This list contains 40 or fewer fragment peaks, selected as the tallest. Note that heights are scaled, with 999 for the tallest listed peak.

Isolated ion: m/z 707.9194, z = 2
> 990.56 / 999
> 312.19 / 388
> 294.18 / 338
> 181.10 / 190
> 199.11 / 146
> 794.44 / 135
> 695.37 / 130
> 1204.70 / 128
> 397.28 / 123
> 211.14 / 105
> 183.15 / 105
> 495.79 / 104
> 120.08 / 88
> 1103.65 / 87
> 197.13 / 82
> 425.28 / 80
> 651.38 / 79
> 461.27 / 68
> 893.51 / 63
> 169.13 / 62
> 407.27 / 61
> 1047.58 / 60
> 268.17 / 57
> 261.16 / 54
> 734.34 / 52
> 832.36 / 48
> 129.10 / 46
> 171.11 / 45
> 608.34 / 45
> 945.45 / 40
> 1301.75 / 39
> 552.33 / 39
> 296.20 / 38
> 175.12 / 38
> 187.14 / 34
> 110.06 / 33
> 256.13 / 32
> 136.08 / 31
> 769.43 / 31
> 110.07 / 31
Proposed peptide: IPTLPVVSFSLGGK
Posterior probability: 99%
Also possible: none close
PTMs: none | Calculated monoisotopic mass: 1413.8232 Da | Precursor mass error: +0.8 ppm | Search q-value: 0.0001 | Protein match: Napsin-A precursor (napsa, Q6PGT7) | Protein positions: 334-347 | Protein's organism: Danio rerio | Precursor neutral mass: 1413.824 Da | Residues whose order the peaks leave open: S10-L11, G12-K14
Peaks accounted for:
> 990.56 / 999 y10
> 312.19 / 388 b3
> 294.18 / 338 b3-18
> 181.10 / 190 PT-18 internal
> 199.11 / 146 PT internal
> 794.44 / 135 y8
> 695.37 / 130 y7
> 1204.70 / 128 y12
> 397.28 / 123 a4
> 211.14 / 105 b2
> 183.15 / 105 a2
> 495.79 / 104 y10^2+
> 120.08 / 88 Imm-F
> 1103.65 / 87 y11
> 197.13 / 82 PV internal
> 425.28 / 80 b4
> 651.38 / 79 y13^2+
> 461.27 / 68 y5
> 893.51 / 63 y9
> 169.13 / 62 PV-28 internal
> 407.27 / 61 b4-18
> 1047.58 / 60 unknown
> 268.17 / 57 unknown
> 261.16 / 54 y3
> 734.34 / 52 unknown
> 832.36 / 48 unknown
> 129.10 / 46 y1-18
> 171.11 / 45 LG internal
> 608.34 / 45 y6
> 945.45 / 40 unknown
> 1301.75 / 39 y13
> 552.33 / 39 y11^2+
> 296.20 / 38 PVV internal
> 175.12 / 38 unknown
> 187.14 / 34 unknown
> 110.06 / 33 unknown
> 256.13 / 32 unknown
> 136.08 / 31 unknown
> 769.43 / 31 unknown
> 110.07 / 31 unknown

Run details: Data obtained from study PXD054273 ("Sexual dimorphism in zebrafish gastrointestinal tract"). The material is from Danio rerio. Experimental condition: material: gastrointestinal tract. The sample was digested using trypsin. Instrument: Q Exactive HF (fragmentation by HCD).